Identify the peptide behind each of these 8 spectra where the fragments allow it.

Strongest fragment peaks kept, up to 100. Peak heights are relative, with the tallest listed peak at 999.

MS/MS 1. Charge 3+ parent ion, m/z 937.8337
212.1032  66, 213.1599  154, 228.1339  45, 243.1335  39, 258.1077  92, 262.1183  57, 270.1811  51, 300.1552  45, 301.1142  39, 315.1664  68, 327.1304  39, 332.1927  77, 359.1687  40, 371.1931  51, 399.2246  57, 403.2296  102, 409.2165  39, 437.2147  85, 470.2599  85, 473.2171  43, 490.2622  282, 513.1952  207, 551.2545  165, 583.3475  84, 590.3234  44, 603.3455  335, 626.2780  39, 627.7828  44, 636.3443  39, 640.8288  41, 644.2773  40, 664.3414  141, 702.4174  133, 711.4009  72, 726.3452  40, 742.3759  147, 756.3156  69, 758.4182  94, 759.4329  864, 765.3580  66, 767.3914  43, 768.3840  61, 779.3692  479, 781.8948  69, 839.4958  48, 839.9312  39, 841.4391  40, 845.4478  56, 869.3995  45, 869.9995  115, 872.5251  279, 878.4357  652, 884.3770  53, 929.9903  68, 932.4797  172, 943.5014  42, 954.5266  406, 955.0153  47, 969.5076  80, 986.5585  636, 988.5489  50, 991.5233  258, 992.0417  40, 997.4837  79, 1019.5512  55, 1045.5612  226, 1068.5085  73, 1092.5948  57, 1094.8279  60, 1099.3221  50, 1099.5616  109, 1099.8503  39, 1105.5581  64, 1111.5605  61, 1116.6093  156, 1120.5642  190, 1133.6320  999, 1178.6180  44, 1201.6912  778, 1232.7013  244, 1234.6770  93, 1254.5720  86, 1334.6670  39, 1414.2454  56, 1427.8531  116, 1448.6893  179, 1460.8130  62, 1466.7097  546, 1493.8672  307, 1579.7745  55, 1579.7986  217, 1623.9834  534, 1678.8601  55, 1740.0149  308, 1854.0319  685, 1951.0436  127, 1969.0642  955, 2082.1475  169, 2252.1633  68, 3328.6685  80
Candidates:
- LVGEALQKDPN(deam)NADLVFNLGVLSANAK	50%
- LVGEALQKDPNN(deam)ADLVFNLGVLSANAK	45%
Source protein: Tetratricopeptide TPR_2 repeat protein (Fjoh_2585, A5FGQ1)
Peak assignments for the first candidate: 1133.6320 [y11], 759.4329 [y8], 986.5585 [y10], 1466.7097 [b14], 954.5266 [b9], 603.3455 [y6], 490.2622 [y5], 872.5251 [y9], 1232.7013 [y12], 1579.7986 [b15], 513.1952 [internal PN(deam)NAD], 1448.6893 [b14-H2O], 1116.6093 [y11-NH3], 213.1599 [b2], 702.4174 [y7], 403.2296 [y4], 258.1077 [internal GEA], 470.2599 [b5], 583.3475 [b6], 332.1927 [y3], 711.4009 [b7], 781.8948 [b15-NH3(2+)], 315.1664 [y3-NH3], 1460.8130 [y14], 399.2246 [b4], 1678.8601 [b16], 371.1931 [internal GEAL], 270.1811 [b3], 839.4958 [b8], 300.1552 [internal ADL], 640.8288 [b12(2+)], 626.2780 [internal PN(deam)NADL], 327.1304 [internal PN(deam)N], 301.1142 [internal N(deam)NA], 839.9312 [b16(2+)], 1334.6670 [b13-NH3]

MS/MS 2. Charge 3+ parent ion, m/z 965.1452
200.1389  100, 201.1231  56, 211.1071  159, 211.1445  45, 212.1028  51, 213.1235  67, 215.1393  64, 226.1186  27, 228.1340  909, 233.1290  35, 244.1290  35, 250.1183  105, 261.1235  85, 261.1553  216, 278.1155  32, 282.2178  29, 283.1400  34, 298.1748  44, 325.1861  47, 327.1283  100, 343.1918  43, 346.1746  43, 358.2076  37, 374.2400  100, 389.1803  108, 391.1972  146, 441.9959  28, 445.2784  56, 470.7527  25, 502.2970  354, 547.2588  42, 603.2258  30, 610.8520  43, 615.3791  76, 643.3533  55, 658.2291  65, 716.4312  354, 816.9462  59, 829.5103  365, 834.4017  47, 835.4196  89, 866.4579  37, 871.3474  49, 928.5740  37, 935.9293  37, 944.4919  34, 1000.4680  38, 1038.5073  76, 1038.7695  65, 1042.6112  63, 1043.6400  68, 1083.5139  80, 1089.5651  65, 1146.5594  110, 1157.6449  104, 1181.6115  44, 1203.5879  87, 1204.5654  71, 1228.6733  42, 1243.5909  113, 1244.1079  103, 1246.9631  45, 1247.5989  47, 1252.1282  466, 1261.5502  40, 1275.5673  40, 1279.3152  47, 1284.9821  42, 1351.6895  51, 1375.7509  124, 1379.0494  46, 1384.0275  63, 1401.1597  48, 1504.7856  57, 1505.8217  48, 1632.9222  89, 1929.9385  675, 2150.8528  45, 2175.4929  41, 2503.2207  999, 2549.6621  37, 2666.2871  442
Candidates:
- INYPNDSEDNVKEFADNVITIGAINK	99%
Theoretical neutral mass: 2892.4141 Da | Source protein: Subtilase family protein (SAMN05444388_101751, A0A1M5H8U8) | Peptide ends: one end was not made by the enzyme
Peak assignments: 2503.2207 [y23], 228.1340 [b2], 1252.1282 [y23(2+)], 2666.2871 [y24], 829.5103 [y8], 716.4312 [y7], 502.2970 [y5], 261.1553 [y2], 211.1071 [b2-NH3], 391.1972 [b3], 1375.7509 [y13], 1243.5909 [y23-NH3(2+)], 1146.5594 [y21(2+)], 1157.6449 [y11], 374.2400 [y3], 327.1283 [internal PND], 200.1389 [a2], 1203.5879 [y22(2+)], 261.1235 [internal YP], 615.3791 [y6], 658.2291 [internal PNDSED], 215.1393 [internal IT], 1042.6112 [y10], 816.9462 [y15(2+)], 1504.7856 [y14], 445.2784 [y4], 212.1028 [internal PN], 1228.6733 [y12], 1261.5502 [b11], 928.5740 [y9], 233.1290 [internal YP-CO], 244.1290 [y2-NH3]

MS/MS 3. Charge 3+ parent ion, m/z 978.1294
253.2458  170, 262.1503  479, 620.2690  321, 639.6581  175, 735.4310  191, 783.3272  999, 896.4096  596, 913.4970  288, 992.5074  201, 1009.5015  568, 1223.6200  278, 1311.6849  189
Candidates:
- NIDAINNFAQASSAYQDVLLYENDSR picked at isotope +1	55%
Peak assignments: 783.3272 [y6], 896.4096 [y7], 1009.5015 [y8], 262.1503 [y2], 620.2690 [y5]

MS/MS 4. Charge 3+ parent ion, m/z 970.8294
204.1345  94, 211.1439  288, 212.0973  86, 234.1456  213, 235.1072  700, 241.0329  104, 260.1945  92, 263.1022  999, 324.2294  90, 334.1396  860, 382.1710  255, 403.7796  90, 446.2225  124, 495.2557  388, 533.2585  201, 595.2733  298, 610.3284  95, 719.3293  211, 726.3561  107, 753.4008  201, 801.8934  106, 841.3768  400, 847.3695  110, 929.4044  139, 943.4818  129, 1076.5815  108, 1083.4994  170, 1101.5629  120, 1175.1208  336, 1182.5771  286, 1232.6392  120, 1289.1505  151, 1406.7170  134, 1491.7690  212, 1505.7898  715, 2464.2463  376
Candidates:
- DFAIDPTGNYLLVGH(cam)QYTNDIVIFK	20%
- DFAIDPTGNYLLVGHQYTND(cam)IVIFK	10%
Peak assignments for the first candidate: 263.1022 [b2], 334.1396 [b3], 235.1072 [a2], 2464.2463 [y21], 1175.1208 [y20(2+)], 1491.7690 [y12], 1289.1505 [y22(2+)], 1232.6392 [y21(2+)], 204.1345 [y3(2+)]

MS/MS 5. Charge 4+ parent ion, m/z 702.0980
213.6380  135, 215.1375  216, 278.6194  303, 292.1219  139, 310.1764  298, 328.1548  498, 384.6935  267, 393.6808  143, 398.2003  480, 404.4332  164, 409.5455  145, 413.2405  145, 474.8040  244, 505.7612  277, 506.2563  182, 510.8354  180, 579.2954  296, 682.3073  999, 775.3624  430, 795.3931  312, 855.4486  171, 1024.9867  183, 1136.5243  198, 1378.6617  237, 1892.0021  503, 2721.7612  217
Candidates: unknown

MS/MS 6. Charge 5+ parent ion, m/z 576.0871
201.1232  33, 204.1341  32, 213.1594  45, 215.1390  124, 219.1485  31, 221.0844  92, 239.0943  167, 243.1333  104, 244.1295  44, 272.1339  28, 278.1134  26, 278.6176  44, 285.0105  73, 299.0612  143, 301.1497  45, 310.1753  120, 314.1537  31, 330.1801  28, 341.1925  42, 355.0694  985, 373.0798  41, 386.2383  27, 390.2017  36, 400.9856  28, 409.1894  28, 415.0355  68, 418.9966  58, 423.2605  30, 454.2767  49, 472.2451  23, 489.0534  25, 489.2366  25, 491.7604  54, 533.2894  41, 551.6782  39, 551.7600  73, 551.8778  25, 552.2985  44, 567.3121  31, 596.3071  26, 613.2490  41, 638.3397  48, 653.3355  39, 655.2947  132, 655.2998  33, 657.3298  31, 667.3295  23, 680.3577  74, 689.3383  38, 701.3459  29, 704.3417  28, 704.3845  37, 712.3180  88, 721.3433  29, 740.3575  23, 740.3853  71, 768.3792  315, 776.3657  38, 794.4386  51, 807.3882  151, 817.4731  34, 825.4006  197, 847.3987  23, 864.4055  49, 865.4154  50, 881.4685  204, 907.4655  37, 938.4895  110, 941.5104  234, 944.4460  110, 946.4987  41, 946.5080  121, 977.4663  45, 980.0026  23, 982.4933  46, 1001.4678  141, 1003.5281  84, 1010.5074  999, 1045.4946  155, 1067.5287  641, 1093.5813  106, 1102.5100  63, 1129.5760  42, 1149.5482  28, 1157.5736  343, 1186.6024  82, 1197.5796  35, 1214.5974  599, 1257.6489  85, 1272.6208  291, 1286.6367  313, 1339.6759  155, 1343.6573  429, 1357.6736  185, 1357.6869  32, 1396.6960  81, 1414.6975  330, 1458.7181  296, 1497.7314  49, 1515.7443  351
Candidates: unknown

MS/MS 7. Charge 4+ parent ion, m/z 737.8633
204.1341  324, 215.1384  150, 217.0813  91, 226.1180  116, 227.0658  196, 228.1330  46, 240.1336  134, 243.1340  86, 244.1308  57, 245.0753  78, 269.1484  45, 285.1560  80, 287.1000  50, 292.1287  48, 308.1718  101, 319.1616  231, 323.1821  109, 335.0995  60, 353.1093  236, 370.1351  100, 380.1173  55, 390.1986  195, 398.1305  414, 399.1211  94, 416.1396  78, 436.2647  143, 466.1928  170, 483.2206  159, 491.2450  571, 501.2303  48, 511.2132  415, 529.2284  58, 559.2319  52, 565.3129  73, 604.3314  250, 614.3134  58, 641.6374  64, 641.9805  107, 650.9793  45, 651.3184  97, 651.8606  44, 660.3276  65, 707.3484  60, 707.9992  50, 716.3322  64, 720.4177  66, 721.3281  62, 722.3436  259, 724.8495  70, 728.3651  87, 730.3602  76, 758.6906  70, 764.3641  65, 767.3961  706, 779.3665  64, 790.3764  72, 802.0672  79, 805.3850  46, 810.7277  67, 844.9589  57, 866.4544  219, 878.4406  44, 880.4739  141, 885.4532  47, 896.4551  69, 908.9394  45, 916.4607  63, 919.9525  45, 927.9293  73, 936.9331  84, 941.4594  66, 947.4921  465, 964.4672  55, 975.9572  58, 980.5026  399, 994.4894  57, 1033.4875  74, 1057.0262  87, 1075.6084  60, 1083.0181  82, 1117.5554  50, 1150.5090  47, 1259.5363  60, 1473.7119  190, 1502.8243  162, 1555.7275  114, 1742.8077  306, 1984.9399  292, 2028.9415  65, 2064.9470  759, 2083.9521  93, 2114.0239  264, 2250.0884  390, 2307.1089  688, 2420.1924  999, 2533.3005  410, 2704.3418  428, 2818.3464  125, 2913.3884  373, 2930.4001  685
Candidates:
- LYHSDIC(cam)NN(deam)AAWTVVQKPQNSNFIK	20%
- LYHSDIC(cam)N(deam)NAAWTVVQKPQNSNFIK	20%
- LYHSDIC(cam)NNAAWTVVQKPQNSNFIK picked at isotope +1	20%
Peak assignments for the first candidate: 947.4921 [y8], 204.1341 [y3(2+)], 1984.9399 [b17-NH3], 1502.8243 [y13], 880.4739 [y15(2+)], 2818.3464 [y24-NH3], 844.9589 [y14(2+)], 651.8606 [y11(2+)]

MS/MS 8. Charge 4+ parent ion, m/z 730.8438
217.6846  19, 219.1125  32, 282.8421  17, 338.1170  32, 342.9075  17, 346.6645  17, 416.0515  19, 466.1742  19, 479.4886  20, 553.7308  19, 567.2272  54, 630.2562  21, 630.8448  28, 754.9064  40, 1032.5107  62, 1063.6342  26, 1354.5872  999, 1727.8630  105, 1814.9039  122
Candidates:
- (carb)-YMQTPQENASGYDQNSPINHVDKLK	35%
Peak assignments: 1814.9039 [y16], 1727.8630 [y15], 567.2272 [b4], 338.1170 [b2], 1063.6342 [y9], 466.1742 [b3]

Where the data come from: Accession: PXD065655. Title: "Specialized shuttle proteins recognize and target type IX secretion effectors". Organism: Flavobacterium johnsoniae. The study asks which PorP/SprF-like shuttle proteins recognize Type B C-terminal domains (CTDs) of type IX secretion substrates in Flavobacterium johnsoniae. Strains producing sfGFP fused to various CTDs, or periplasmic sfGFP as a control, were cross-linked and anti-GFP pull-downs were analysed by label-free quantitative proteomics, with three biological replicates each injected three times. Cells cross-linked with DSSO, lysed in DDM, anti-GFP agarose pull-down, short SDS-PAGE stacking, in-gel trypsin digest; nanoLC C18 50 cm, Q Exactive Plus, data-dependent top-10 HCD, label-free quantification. The protease here was trypsin. The mass spectrometer was Q Exactive Plus. The peak lists were processed by MaxQuant, which moves fragments of known charge to their 1+ m/z.